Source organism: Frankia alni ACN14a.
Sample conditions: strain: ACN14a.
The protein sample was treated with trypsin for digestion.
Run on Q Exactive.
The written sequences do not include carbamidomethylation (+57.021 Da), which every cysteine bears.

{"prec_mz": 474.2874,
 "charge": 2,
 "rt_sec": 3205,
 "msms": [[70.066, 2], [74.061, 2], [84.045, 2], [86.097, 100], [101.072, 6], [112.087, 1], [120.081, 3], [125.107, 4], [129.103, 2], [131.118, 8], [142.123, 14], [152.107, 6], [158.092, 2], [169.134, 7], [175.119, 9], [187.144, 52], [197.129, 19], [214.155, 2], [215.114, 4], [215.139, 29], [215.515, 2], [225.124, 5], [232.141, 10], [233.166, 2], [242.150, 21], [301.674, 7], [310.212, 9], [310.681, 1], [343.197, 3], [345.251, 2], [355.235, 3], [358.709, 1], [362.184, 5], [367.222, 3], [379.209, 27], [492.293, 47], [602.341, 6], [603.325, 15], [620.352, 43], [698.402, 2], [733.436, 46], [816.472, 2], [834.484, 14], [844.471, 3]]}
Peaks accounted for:
immonium T 74.061
immonium Q-NH3 84.045
immonium L/I 86.097
immonium Q 101.072
immonium R-NH3 112.087
immonium F 120.081
y1-NH3 158.092
y1 175.119
a2 187.144
b2-H2O 197.129
LQ-CO internal 214.155
y2-NH3 215.114
b2 215.139
y2 232.141
LQ internal 242.150
b3-H2O 310.212
y5^2 310.681
TLQ internal 343.197
LQI internal 355.235
y6-NH3^2 358.709
y3-NH3 362.184
y6^2 367.222
y3 379.209
y4 492.293
y5-NH3 603.325
y5 620.352
y6 733.436
y7-H2O 816.472
y7 834.484
Sequences that fit:
1) LTLQIFGR: 99%
PTMs: none
Chemical formula: C44H74N12O11
Theoretical neutral mass: 946.5600 Da
Cleavages seen: 7 of 7
Protein match: Phosphoribosylaminoimidazole-succinocarboxamide synthase (purC, Q0RB96)
Location: 186-193
Neutral mass: 946.560 Da
Order not shown by the fragments: none